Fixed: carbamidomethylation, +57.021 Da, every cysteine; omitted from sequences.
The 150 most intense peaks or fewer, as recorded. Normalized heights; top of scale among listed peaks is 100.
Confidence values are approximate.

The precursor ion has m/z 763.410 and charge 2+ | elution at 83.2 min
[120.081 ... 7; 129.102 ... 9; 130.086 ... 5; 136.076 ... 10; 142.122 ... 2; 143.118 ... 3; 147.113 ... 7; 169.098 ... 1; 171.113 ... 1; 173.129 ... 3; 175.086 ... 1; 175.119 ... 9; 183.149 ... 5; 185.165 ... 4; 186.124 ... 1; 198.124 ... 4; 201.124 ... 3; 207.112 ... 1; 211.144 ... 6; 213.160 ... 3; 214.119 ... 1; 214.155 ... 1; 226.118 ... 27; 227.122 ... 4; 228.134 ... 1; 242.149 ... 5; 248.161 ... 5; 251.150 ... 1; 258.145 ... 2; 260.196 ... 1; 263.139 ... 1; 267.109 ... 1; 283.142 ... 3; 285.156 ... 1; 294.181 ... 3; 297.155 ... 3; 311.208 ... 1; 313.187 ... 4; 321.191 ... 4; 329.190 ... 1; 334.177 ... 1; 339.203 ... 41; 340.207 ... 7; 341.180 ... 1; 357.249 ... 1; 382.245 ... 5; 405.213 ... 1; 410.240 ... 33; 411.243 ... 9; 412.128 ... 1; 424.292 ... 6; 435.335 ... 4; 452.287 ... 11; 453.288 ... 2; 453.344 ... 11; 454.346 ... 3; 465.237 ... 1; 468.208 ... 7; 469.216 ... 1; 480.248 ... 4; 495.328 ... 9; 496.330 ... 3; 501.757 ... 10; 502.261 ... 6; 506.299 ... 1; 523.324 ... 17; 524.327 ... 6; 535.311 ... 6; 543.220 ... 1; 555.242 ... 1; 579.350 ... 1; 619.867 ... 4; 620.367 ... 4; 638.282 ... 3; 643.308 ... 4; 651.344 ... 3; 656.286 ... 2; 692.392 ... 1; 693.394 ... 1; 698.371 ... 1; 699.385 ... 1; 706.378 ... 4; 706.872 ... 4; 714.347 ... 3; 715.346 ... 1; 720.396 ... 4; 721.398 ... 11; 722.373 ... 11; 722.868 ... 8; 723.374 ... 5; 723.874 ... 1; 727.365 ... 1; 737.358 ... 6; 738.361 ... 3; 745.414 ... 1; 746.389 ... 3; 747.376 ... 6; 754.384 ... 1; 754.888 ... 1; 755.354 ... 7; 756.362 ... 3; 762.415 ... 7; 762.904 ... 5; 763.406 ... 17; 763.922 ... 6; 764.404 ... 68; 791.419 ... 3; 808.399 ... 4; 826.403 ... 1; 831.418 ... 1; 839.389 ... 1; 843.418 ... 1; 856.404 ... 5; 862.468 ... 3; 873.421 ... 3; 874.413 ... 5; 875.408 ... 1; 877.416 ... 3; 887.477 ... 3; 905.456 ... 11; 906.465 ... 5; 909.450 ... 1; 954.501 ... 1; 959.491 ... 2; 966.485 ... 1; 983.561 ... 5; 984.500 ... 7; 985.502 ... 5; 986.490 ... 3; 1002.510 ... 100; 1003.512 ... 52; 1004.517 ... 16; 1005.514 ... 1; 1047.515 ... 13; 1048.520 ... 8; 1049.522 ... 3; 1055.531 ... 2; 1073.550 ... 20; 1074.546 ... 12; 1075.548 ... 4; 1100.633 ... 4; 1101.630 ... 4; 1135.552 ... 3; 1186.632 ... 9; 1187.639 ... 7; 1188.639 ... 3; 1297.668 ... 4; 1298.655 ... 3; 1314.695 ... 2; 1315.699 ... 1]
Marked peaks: 129.102 y1-H2O; 130.086 y1-NH3; 147.113 y1; 169.098 int(AP); 173.129 int(TV-CO); 183.149 a2; 198.124 int(PQ-CO); 201.124 int(TV); 211.144 b2; 214.155 int(QL-CO); 226.118 int(PQ); 227.122 int(PQ) isotope; 242.149 int(QL); 248.161 y2; 311.208 a3; 313.187 int(QLA); 321.191 b3-H2O; 339.203 b3; 340.207 b3 isotope; 410.240 int(PQLA); 411.243 int(PQLA) isotope; 424.292 a4; 452.287 b4; 453.288 b4 isotope; 468.208 int(PPASD); 469.216 int(PPASD) isotope; 495.328 a5; 496.330 a5 isotope; 501.757 y10 2+; 502.261 y10 2+ isotope; 506.299 b5-NH3; 523.324 b5; 524.327 b5 isotope; 535.311 y5; 555.242 int(PPASDS); 620.367 b6; 706.378 y14 2+; 737.358 y7; 738.361 y7 isotope; 808.399 y8; 905.456 y9; 906.465 y9 isotope; 984.500 y10-H2O; 985.502 y10-H2O isotope; 1002.510 y10; 1003.512 y10 isotope; 1004.517 y10 2nd isotope; 1005.514 y10 3rd isotope; 1055.531 y11-H2O; 1073.550 y11; 1074.546 y11 isotope; 1075.548 y11 2nd isotope; 1186.632 y12; 1187.639 y12 isotope; 1188.639 y12 2nd isotope; 1297.668 y13-NH3; 1314.695 y13; 1315.699 y13 isotope
Sequence: IPQLAPPASDSTVTK via the M+1 peak
Reliability: fairly high
Modifications: none
Intensity explained: 59%
Bonds covered: 11 of 14
Protein match: Serine/threonine-protein kinase N2 (PKN2, Q16513)
Residues: 551-565
Protein's organism: Homo sapiens
Neutral mass: 1524.805 Da (M+1 peak)

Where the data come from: The sample is from Homo sapiens. Experimental condition: run type: fraction series; strain: HEK293; material: cells; dose: 250 µg peptide; fraction: 05. The enzyme used for digestion was trypsin. Note that fragmentation was by HCD.